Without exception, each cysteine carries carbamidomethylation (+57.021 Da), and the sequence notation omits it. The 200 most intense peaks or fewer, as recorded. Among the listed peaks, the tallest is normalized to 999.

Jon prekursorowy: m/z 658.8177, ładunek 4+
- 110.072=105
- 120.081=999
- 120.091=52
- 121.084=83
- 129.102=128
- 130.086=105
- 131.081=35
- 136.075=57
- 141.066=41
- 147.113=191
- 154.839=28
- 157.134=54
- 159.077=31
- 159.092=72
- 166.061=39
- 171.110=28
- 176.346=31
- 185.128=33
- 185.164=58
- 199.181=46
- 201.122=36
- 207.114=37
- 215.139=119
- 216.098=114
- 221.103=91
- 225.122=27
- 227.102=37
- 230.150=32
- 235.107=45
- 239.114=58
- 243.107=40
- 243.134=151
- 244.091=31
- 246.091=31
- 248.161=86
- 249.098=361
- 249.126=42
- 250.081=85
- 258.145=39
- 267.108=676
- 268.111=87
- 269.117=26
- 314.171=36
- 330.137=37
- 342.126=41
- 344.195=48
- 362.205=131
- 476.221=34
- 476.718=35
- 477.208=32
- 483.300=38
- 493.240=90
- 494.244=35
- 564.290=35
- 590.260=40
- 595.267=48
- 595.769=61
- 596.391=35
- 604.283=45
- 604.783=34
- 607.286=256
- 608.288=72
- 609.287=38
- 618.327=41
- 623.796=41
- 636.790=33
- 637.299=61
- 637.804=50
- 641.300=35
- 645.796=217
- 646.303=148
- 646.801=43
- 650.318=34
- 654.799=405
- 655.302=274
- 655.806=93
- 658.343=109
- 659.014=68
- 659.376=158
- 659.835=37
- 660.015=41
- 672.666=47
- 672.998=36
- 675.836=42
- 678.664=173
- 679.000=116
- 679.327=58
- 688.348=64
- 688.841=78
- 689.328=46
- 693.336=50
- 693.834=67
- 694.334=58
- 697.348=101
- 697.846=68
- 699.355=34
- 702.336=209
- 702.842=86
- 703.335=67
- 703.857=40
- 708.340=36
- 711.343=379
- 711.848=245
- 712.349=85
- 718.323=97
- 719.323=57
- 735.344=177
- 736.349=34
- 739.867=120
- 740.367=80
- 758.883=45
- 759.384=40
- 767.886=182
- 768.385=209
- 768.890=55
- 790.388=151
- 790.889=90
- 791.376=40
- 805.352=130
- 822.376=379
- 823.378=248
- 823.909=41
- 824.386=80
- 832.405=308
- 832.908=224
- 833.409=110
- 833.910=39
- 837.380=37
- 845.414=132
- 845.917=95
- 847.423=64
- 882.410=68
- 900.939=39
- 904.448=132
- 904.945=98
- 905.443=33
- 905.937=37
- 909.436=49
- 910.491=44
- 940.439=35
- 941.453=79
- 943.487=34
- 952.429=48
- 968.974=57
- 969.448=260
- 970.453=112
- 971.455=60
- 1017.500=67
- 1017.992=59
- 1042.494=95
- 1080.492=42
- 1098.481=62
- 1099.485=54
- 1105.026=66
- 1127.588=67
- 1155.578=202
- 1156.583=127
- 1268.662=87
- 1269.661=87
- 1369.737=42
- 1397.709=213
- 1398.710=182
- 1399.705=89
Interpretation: EHPDAWTRVDTILEFSQNMNTK, probability 99%
Formula: C114H174N32O38S
Calculated monoisotopic mass: 2631.2388 Da
Precursor mass error: +1.1 ppm
Residues whose order the peaks leave open: E1-H2, P3-D10
Matched peaks: 120.081 Imm-F, 267.108 b2+, 654.799 b11++, 711.343 b12++, 822.376 y7+, 249.098 b2-H2O+, 832.405 b14++, 655.302 b11++ M+1, 969.448 y8+, 607.286 y5+, 823.378 y7+ M+1, 711.848 b12++ M+1, 832.908 b14++ M+1, 645.796 b11-H2O++, 768.385 b13++ M+1, 702.336 b12-H2O++, 147.113 y1+, 767.886 b13++, 735.344 y6+, 243.134 internal LE, 646.303 b11-H2O++ M+1, 362.205 y3+, 805.352 y7-NH3+, 129.102 y1-H2O+, 215.139 internal TI, 216.098 internal SQ, 970.453 y8+ M+1, 833.409 b14++ M+2, 110.072 Imm-H, 130.086 y1-NH3+, 718.323 y6-NH3+, 655.806 b11++ M+2, 493.240 y4+, 268.111 b2+ M+1, 248.161 y2+, 702.842 b12-H2O++ M+1, 712.349 b12++ M+2, 121.084 Imm-F M+1, 824.386 y7+ M+2, 159.092 Imm-W, 608.288 y5+ M+1, 1098.481 y9+, 595.769 b10-NH3++, 971.455 y8+ M+2, 239.114 a2+, 719.323 y6-NH3+ M+1, 768.890 b13++ M+2, 1099.485 y9+ M+1, 595.267 b10-H2O++, 344.195 y3-H2O+, 952.429 y8-NH3+, 604.283 b10++, 758.883 b13-H2O++, 235.107 internal FS, 646.801 b11-H2O++ M+2, 759.384 b13-H2O++ M+1, 243.107 internal QN, 590.260 y5-NH3+, 833.910 b14++ M+3, 609.287 y5+ M+2, 207.114 internal FS-CO, 494.244 y4+ M+1, 476.718 y8-NH3++, 604.783 b10++ M+1, 736.349 y6+ M+1, 476.221 y4-NH3+, 230.150 y2-H2O+, 477.208 internal FSQN, 246.091 internal NM, 225.122 internal LE-H2O, 269.117 b2+ M+2

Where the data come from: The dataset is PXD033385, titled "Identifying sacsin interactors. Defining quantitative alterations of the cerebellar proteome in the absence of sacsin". The study covers Homo sapiens and Mus musculus. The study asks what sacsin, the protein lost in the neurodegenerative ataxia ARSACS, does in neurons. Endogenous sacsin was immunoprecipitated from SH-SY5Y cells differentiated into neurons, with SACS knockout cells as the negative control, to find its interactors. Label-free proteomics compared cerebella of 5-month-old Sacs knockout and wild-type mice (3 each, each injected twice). Proteins were cut into peptides with trypsin. The data were collected using HCD fragmentation.